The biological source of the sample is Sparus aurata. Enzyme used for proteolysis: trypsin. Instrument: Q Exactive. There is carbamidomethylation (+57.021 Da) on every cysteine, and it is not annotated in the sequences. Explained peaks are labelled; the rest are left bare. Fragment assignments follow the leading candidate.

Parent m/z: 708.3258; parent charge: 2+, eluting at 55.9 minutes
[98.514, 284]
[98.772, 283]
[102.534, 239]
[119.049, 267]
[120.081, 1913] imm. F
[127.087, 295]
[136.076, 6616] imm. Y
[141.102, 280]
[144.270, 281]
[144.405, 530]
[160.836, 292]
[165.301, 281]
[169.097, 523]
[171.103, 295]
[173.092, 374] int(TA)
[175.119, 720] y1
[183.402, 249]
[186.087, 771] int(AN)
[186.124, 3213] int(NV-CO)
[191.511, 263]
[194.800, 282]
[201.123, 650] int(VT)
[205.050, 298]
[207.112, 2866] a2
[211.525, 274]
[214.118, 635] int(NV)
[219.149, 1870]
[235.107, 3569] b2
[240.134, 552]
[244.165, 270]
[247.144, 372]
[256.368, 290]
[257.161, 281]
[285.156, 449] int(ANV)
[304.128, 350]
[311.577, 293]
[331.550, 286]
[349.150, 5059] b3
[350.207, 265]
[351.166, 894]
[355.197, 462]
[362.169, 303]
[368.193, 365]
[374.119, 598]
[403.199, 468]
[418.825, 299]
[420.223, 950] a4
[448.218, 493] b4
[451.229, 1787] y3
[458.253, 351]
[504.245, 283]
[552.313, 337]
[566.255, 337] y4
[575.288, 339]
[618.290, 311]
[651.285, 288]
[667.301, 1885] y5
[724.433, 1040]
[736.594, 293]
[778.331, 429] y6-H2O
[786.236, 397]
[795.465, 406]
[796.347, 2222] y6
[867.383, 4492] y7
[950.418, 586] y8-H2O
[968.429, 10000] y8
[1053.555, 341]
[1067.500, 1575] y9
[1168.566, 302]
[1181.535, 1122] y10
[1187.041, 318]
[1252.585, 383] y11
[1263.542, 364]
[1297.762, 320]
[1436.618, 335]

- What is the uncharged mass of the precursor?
  1414.637 Da [(m/z − 1.00728) × 2].

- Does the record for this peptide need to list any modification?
  No, none.

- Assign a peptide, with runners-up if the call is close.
  YANVTAETDFER (very strong, 99%)

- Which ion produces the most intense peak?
  The identity of the m/z 968.429 peak is y8: the last 8 residues (TAETDFER), charge 1+.

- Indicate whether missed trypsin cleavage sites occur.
  No.